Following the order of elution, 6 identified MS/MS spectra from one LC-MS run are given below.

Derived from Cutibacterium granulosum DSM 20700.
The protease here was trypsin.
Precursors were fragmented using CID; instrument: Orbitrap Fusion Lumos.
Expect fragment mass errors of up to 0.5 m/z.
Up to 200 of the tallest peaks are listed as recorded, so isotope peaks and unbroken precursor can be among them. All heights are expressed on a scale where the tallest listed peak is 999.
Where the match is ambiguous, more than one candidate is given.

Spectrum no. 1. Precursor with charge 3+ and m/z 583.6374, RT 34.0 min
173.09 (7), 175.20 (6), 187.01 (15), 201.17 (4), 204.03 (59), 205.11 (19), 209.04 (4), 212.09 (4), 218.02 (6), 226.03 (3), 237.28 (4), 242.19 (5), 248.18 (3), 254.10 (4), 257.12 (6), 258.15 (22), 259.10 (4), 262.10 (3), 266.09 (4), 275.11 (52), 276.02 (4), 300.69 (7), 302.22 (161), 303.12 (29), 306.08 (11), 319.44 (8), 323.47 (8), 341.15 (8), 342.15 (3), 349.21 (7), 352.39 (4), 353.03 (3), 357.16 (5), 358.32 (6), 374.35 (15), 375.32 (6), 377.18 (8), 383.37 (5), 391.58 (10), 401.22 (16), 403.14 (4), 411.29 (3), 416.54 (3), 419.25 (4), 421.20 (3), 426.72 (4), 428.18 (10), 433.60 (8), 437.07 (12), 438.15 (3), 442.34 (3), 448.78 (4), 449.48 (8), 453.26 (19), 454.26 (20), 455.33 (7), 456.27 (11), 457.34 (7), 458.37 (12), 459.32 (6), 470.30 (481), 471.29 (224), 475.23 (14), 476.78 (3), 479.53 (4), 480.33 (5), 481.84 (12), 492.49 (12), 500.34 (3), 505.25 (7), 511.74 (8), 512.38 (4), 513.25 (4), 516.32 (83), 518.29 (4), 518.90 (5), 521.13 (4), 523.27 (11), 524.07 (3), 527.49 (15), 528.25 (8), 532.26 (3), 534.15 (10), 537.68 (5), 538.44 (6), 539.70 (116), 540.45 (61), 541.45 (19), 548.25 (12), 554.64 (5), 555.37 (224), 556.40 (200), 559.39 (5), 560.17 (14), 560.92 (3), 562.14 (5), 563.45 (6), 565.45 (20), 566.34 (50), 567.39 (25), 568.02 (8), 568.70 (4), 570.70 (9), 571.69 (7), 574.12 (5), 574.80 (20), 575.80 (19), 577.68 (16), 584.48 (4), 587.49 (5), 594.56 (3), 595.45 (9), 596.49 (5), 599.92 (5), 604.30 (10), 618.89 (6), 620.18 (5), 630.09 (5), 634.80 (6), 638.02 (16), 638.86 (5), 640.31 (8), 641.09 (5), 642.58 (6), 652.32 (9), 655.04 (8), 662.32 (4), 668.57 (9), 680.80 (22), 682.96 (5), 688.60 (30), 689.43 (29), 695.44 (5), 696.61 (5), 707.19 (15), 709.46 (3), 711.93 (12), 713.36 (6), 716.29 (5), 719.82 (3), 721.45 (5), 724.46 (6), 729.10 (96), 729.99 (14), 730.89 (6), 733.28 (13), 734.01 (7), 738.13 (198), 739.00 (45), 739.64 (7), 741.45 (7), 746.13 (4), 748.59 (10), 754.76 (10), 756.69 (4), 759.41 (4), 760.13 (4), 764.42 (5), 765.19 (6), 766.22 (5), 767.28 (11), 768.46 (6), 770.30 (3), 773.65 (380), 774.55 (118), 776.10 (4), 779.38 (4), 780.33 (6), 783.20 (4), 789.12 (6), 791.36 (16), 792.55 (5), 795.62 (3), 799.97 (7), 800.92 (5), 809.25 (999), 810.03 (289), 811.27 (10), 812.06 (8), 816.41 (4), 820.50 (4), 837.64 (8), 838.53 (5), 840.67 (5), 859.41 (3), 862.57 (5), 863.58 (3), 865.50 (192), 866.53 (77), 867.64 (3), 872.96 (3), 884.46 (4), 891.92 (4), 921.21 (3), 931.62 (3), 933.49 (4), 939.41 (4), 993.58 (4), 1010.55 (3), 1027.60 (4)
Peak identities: 204.03 (y2), 258.15 (y3-NH3), 275.11 (y3), 516.32 (b15^3), 539.70 (b16^3), 688.60 (b13^2), 729.10 (b14-H2O^2), 738.13 (b14^2), 773.65 (b15^2), 809.25 (b16^2)
First choice: LHNSITGHVSVETVAAN 0.90

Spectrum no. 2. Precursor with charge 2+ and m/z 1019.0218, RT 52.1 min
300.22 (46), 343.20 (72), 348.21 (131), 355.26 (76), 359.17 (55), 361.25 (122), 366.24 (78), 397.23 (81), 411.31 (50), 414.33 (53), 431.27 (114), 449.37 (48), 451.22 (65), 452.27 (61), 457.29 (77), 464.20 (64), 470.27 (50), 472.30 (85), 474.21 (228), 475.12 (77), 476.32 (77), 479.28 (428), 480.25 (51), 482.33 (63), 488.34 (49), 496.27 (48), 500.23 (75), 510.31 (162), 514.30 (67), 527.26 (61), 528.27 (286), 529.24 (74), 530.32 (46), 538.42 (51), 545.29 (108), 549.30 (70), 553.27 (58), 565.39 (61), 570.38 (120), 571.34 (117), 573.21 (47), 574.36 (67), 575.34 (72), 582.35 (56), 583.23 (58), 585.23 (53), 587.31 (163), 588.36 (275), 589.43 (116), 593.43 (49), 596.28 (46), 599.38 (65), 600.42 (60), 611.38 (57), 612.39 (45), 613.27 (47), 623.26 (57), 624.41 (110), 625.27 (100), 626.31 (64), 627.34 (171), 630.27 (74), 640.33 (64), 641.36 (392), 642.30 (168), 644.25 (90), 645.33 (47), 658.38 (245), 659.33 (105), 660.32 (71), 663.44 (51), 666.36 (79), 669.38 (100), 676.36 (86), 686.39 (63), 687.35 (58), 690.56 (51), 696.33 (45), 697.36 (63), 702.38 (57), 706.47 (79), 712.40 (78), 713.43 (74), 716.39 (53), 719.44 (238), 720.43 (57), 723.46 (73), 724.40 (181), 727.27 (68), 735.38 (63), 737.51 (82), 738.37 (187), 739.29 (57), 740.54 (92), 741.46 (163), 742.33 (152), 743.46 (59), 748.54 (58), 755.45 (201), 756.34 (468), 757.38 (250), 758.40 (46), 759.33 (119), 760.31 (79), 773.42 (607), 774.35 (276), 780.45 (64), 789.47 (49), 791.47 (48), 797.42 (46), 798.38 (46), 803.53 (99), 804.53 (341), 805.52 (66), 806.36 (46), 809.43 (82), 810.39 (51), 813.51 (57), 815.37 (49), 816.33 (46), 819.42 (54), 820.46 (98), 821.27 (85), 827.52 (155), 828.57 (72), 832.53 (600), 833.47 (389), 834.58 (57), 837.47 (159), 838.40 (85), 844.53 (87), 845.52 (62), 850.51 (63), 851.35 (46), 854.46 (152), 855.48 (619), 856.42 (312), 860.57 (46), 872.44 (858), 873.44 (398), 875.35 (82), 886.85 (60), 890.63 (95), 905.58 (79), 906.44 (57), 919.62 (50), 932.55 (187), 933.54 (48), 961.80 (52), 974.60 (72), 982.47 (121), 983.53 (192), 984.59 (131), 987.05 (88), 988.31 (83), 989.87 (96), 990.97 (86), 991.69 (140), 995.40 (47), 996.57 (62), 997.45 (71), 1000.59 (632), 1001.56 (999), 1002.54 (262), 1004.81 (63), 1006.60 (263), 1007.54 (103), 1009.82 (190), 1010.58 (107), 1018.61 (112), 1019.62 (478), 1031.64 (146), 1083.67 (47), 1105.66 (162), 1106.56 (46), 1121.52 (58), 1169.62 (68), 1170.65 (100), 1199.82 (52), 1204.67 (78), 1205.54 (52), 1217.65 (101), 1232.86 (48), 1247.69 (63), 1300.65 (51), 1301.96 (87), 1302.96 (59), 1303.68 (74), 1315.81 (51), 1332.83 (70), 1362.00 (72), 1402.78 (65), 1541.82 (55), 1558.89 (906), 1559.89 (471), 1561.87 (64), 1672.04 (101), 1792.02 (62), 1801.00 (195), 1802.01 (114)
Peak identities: 348.21 (b3-H2O), 366.24 (b3), 479.28 (b4), 480.25 (b4 isotope), 574.36 (y5-NH3), 706.47 (y6), 820.46 (y7), 919.62 (y8), 932.55 (b8), 933.54 (b8 isotope), 1006.60 (y9), 1007.54 (y9 isotope), 1031.64 (b9), 1105.66 (y10), 1106.56 (y10 isotope), 1204.67 (y11), 1205.54 (y11 isotope), 1217.65 (b11), 1332.83 (y12), 1541.82 (y14-NH3), 1558.89 (y14), 1559.89 (y14 isotope), 1561.87 (b14), 1672.04 (y15), 1792.02 (b16), 1801.00 (y16), 1802.01 (y16 isotope)
First choice: HVEIPEQVVSVNDDVMVK 0.99

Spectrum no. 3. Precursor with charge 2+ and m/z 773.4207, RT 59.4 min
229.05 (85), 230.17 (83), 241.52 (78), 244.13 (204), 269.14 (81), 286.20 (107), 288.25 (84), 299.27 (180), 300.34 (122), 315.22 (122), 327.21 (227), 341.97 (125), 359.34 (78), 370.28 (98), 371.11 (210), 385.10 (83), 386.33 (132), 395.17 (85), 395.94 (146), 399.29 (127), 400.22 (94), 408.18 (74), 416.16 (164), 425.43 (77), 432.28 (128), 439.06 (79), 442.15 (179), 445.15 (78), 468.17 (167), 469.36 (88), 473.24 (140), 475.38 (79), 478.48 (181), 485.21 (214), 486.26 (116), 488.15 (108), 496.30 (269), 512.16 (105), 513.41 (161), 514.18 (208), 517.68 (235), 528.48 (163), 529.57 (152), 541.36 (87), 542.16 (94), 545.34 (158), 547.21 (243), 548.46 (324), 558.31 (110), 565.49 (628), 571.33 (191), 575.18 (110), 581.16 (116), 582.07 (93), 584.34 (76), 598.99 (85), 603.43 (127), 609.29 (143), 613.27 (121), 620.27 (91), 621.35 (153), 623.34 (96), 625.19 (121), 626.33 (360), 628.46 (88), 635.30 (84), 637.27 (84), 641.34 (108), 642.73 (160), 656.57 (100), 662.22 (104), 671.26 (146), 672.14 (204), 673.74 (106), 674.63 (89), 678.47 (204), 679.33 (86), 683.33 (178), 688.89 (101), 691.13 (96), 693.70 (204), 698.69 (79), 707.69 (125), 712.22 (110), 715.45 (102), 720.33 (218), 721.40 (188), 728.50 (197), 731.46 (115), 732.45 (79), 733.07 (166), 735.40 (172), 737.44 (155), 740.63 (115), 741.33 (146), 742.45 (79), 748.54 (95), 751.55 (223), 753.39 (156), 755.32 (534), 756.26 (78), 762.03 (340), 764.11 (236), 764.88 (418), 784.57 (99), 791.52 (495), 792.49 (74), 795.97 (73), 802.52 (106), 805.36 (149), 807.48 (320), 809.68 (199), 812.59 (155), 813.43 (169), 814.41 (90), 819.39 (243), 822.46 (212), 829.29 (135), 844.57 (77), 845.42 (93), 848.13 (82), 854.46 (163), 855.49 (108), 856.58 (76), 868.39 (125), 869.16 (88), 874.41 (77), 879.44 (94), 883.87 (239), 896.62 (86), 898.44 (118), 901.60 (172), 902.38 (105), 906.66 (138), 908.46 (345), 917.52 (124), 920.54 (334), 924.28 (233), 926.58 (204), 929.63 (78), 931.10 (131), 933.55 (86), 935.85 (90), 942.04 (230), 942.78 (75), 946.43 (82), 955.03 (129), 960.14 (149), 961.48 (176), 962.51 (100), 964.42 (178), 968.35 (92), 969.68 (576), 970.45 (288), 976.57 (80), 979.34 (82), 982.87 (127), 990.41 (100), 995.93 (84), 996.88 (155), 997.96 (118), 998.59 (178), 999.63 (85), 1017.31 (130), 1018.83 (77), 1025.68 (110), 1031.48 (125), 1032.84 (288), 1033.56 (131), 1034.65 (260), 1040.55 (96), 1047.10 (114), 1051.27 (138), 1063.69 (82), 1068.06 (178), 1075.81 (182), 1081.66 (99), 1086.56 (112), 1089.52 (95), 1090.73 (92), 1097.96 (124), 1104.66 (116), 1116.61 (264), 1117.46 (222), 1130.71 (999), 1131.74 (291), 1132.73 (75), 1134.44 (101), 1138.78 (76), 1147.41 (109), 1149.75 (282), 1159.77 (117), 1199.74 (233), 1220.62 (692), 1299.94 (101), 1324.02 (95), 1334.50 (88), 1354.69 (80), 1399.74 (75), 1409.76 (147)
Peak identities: 399.29 (b4-NH3), 416.16 (b4), 496.30 (b5-NH3), 609.29 (b6-NH3), 623.34 (y5), 626.33 (b6), 755.32 (b7), 756.26 (b7 isotope), 791.52 (y7), 792.49 (y7 isotope), 920.54 (y8), 1033.56 (y9), 1086.56 (b10), 1130.71 (y10), 1131.74 (y10 isotope), 1399.74 (b13)
First choice: FGPNPIEAPYLVTK 0.99

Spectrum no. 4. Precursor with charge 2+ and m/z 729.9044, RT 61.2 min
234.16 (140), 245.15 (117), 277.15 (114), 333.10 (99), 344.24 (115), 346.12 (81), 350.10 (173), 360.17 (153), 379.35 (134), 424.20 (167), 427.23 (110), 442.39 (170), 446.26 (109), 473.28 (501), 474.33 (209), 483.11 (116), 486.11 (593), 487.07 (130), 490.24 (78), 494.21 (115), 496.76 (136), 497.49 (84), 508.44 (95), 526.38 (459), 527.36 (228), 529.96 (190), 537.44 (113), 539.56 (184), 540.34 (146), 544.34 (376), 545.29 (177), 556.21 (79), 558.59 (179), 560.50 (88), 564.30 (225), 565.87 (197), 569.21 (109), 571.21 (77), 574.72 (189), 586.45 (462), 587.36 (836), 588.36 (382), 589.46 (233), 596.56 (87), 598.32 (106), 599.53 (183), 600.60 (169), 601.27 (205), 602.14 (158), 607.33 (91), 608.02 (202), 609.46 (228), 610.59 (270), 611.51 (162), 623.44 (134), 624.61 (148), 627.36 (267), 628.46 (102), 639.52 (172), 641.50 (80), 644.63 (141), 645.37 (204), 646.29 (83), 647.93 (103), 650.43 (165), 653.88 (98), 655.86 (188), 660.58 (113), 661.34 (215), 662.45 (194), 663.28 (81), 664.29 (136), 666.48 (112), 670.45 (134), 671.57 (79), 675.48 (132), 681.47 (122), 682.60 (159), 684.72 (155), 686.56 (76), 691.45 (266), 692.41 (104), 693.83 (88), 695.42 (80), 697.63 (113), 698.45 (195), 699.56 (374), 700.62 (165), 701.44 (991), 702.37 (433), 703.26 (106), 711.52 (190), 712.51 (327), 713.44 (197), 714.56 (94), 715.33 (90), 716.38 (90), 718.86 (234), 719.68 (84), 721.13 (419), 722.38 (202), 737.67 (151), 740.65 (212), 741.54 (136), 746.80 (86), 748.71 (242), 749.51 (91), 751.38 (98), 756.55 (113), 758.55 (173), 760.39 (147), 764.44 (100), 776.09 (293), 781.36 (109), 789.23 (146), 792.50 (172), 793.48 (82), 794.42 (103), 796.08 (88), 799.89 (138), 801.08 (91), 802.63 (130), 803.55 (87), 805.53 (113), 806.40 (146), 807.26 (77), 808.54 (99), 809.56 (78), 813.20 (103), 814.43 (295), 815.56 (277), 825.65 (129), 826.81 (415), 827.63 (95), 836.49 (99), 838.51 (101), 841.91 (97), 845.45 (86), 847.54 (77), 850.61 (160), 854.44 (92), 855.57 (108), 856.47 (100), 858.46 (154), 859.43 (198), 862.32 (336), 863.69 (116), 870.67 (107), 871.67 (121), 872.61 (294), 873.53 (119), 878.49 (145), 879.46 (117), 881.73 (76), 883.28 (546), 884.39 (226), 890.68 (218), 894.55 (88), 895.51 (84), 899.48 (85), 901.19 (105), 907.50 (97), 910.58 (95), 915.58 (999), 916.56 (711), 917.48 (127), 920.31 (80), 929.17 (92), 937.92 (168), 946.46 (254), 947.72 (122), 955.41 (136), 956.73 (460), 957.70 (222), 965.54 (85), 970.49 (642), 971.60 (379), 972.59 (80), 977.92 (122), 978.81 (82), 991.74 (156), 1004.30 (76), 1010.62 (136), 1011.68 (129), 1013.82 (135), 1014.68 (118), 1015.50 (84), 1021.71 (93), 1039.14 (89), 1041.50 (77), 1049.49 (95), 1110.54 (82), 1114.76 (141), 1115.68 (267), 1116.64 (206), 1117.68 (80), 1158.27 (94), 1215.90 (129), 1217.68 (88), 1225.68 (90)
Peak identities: 245.15 (b2), 344.24 (b3), 473.28 (y4-NH3), 474.33 (y4-NH3 isotope), 490.24 (y4), 526.38 (b5-H2O), 544.34 (b5), 545.29 (b5 isotope), 587.36 (y5), 588.36 (y5 isotope), 645.37 (b6), 646.29 (b6 isotope), 701.44 (y6), 702.37 (y6 isotope), 721.13 (p-H2O^2), 758.55 (b7), 814.43 (y7), 855.57 (b8-NH3), 872.61 (b8), 873.53 (b8 isotope), 915.58 (y8), 916.56 (y8 isotope), 1115.68 (y10), 1116.64 (y10 isotope)
First choice: MIVTVTLNPSIDR 0.99

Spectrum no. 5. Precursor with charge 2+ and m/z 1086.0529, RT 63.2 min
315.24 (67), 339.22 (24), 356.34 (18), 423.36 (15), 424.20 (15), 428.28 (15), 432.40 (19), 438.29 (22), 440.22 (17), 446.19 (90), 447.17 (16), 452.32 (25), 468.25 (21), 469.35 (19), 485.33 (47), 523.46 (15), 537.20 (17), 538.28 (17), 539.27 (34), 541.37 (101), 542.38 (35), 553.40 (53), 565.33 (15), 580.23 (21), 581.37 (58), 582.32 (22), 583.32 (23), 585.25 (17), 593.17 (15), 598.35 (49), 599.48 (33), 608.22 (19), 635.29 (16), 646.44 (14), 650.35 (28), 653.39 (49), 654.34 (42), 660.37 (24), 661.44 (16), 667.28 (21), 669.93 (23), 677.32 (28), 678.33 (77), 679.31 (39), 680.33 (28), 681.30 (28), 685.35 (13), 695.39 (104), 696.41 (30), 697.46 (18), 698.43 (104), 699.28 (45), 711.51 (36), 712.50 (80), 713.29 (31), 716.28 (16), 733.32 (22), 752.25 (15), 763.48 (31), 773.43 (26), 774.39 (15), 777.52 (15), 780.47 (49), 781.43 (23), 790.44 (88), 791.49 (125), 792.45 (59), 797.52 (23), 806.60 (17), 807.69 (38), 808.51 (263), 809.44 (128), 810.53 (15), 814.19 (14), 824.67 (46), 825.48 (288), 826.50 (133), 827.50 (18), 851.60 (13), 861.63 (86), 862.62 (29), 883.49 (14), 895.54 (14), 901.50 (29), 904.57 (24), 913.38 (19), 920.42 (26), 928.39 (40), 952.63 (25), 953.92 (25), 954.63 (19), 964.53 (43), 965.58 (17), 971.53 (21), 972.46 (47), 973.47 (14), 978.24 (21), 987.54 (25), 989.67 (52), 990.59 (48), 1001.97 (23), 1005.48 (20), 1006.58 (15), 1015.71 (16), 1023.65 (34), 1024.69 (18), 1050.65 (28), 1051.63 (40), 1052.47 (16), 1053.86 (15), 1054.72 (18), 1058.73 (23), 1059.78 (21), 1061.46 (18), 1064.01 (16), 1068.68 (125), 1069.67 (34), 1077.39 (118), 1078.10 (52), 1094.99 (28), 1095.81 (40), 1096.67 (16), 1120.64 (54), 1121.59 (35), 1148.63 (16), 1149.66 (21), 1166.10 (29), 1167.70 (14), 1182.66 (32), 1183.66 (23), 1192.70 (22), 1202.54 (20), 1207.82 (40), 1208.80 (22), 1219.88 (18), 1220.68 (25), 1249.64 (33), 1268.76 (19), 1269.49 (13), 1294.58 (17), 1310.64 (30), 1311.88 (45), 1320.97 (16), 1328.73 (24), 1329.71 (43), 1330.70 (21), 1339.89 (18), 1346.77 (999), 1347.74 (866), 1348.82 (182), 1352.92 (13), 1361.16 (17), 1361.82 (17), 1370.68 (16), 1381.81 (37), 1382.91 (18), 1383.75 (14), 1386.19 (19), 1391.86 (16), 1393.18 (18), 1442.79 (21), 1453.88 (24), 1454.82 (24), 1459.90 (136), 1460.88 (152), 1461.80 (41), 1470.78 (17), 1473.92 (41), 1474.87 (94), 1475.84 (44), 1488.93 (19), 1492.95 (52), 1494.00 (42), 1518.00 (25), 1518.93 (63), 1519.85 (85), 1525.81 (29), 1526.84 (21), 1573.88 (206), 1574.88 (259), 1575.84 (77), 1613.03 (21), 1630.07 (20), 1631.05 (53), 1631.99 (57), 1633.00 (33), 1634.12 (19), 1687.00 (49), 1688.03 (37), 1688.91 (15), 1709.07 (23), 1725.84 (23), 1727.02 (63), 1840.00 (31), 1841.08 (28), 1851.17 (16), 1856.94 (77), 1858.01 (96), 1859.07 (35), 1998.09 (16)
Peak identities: 315.24 (y3), 339.22 (b4-NH3), 446.19 (y4), 447.17 (y4 isotope), 468.25 (b5-NH3), 485.33 (b5), 541.37 (y5-H2O), 581.37 (b6-NH3), 582.32 (b6-NH3 isotope), 598.35 (b6), 695.39 (b7-NH3), 696.41 (b7-NH3 isotope), 712.50 (b7), 790.44 (y8), 797.52 (a8), 807.69 (b8-H2O), 808.51 (b8-NH3), 809.44 (b8-NH3 isotope), 825.48 (b8), 826.50 (b8 isotope), 861.63 (y9), 862.62 (y9 isotope), 904.57 (b9-H2O), 971.53 (y10-H2O), 989.67 (y10), 1051.63 (b10), 1052.47 (b10 isotope), 1077.39 (p-H2O^2), 1120.64 (y11), 1121.59 (y11 isotope), 1182.66 (b11), 1183.66 (b11 isotope), 1249.64 (y12), 1310.64 (b12), 1328.73 (y13-H2O), 1329.71 (y13-NH3), 1330.70 (y13-NH3 isotope), 1346.77 (y13), 1347.74 (y13 isotope), 1381.81 (b13), 1382.91 (b13 isotope), 1442.79 (y14-NH3), 1459.90 (y14), 1460.88 (y14 isotope), 1525.81 (b15), 1526.84 (b15 isotope), 1573.88 (y15), 1613.03 (b16), 1687.00 (y16), 1688.03 (y16 isotope), 1725.84 (b17), 1840.00 (b18-NH3), 1841.08 (b18-NH3 isotope), 1856.94 (b18), 1858.01 (b18 isotope)
First choice: AGLNEINLPEMQAGSSIMPAK 0.99

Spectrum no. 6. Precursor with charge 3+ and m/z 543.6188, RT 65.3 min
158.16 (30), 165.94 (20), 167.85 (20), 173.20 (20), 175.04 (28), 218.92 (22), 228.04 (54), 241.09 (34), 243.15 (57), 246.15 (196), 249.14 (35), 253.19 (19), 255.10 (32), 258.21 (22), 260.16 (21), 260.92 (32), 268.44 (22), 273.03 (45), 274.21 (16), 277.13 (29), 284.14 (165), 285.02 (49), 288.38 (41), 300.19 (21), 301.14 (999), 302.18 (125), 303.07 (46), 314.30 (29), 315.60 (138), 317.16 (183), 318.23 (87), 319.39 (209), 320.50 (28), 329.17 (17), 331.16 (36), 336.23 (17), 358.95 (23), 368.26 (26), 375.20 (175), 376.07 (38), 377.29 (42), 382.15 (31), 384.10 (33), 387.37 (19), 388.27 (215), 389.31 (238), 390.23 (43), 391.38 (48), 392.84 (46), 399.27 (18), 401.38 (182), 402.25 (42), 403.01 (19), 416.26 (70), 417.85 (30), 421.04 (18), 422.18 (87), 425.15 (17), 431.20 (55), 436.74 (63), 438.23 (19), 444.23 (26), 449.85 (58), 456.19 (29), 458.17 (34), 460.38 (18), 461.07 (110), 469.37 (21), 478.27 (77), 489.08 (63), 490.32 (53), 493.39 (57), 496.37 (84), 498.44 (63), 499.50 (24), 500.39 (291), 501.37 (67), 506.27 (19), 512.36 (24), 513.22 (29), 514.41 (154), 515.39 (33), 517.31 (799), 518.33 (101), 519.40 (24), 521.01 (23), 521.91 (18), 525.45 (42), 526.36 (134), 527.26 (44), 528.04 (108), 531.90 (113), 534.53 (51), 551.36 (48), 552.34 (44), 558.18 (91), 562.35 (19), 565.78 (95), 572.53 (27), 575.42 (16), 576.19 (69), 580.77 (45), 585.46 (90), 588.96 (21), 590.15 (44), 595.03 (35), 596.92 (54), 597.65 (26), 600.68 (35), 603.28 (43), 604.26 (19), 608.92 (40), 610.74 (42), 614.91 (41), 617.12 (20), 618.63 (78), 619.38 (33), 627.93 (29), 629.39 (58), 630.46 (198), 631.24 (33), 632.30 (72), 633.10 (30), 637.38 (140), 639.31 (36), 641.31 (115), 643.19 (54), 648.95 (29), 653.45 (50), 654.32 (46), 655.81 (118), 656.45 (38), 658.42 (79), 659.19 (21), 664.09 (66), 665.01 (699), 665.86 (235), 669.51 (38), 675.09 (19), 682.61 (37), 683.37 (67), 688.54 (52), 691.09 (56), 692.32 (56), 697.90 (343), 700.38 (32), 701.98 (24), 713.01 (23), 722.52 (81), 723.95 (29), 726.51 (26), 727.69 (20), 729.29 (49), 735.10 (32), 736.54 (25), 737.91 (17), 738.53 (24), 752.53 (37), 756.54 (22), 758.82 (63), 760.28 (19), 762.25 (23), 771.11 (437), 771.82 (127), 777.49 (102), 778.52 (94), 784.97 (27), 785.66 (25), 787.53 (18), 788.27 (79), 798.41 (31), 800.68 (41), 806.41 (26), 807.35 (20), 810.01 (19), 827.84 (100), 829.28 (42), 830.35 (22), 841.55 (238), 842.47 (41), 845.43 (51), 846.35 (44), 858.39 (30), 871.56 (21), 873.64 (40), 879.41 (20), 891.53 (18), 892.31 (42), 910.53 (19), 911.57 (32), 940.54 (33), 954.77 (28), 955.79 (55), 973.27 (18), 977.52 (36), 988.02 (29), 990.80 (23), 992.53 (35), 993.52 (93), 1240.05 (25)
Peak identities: 301.14 (b2), 319.39 (y5^2), 401.38 (y3), 402.25 (y3 isotope), 461.07 (b3), 500.39 (y4), 501.37 (y4 isotope), 558.18 (b4-H2O), 576.19 (b4), 637.38 (y5), 665.01 (y11^2), 788.27 (b6), 841.55 (y7), 842.47 (y7 isotope), 845.43 (b7), 992.53 (b8)
First choice: YHC(+57.02)DVLGFHVLLR 0.99